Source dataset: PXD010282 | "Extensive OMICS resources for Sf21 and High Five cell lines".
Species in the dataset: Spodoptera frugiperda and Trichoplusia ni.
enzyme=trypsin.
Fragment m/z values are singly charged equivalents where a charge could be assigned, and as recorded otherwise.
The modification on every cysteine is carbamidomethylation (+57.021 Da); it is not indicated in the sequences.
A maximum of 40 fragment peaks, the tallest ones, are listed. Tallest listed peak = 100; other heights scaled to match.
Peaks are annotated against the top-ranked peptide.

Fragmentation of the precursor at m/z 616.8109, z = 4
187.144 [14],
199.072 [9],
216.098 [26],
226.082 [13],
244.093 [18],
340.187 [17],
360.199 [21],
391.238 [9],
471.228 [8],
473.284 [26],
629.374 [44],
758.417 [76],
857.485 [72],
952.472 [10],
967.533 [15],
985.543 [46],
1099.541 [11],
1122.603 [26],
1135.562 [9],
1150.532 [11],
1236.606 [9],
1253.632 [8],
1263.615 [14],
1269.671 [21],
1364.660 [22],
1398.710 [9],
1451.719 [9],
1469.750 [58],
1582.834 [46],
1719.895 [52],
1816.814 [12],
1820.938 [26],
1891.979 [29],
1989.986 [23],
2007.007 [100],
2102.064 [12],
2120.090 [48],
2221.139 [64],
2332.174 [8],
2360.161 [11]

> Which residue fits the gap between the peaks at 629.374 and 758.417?
With a residue mass of 129.043, glutamate (E) matches the gap of 129.043.

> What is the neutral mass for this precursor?
The value is 2463.214 Da, the product of (m/z − 1.00728) and 4.

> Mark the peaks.
360.199 → y3 +ANR
473.284 → y4 +I
629.374 → y6 +GV
758.417 → y7 +E
857.485 → y8 +V
985.543 → y9 +Q
1122.603 → y10 +H
1269.671 → y11 +F
1398.710 → y12 +E
1469.750 → y13 +A
1582.834 → y14 +L
1719.895 → y15 +H
1820.938 → y16 +T
1891.979 → y17 +A
2007.007 → y18 +D
2120.090 → y19 +L
2221.139 → y20 +T
244.093 → b2 +NE
967.533 → y9-18
1989.986 → y18-17
2102.064 → y19-18
2332.174 → y21-18
226.082 → b2-18
216.098 → a2

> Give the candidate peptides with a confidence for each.
NETLDATHLAEFHQVEGVIANR
Confidence: secure

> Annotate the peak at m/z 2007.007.
Assignment for m/z 2007.007: y18, i.e. the last 18 residues (DATHLAEFHQVEGVIANR), charge 1+.